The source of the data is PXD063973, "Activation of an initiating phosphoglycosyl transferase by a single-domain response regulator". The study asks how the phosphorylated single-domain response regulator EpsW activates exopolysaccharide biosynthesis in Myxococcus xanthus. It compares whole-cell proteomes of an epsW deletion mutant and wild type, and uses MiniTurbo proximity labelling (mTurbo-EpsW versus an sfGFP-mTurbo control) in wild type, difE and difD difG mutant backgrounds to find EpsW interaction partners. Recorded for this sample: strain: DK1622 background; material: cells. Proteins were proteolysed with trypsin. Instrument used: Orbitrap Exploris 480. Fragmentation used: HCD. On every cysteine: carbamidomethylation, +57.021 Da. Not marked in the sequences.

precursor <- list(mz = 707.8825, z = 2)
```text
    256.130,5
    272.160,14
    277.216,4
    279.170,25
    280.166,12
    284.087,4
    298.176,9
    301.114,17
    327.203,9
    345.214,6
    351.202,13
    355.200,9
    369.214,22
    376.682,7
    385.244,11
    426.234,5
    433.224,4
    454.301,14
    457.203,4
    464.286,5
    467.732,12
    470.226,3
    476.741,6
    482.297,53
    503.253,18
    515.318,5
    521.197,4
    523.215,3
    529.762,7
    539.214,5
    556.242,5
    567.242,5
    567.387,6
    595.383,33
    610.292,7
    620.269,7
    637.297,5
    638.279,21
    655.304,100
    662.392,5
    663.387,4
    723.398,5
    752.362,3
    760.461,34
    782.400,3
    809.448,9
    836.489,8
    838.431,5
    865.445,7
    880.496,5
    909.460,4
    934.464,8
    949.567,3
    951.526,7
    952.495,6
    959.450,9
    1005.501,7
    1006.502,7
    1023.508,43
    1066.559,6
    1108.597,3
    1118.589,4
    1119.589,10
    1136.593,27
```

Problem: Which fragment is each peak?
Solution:
| m/z | ion |
|---|---|
| 279.17 | y2 +IF |
| 760.46 | y7 |
| 301.11 | b3 +AND |
| 556.24 | b6 +PTG |
| 655.30 | b7 +V |
| 752.36 | b8 +P |
| 865.45 | b9 +I |
| 1023.51 | b11 +SA |
| 1136.59 | b12 +L |
| 284.09 | b3-NH3 |
| 539.21 | b6-NH3 |
| 637.30 | b7-H2O |
| 638.28 | b7-NH3 |
| 934.46 | b10-H2O |
| 1005.50 | b11-H2O |
| 1118.59 | b12-H2O |
| 1108.60 | a12 |
| 256.13 | int PTG |
| 272.16 | int ISA |
| 280.17 | int PIS-H2O |
| 298.18 | int PIS |
| 355.20 | int PTGV |
| 369.21 | int PISA |
| 385.24 | int ISAL |
| 482.30 | int PISAL |
| 595.38 | int PISALI |
| 1006.50 | b11-H2O M+1 |

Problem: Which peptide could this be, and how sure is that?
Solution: ANDPTGVPISALIF (prob. 99%)

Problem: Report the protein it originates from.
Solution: Phosphoenolpyruvate carboxykinase [GTP] (pckG, Q1DCV2), residues 395 to 408.

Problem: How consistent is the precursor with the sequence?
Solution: The theoretical value, m/z 707.8825, yields a relative error of 0.0 ppm.

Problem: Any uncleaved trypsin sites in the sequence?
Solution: No missed sites.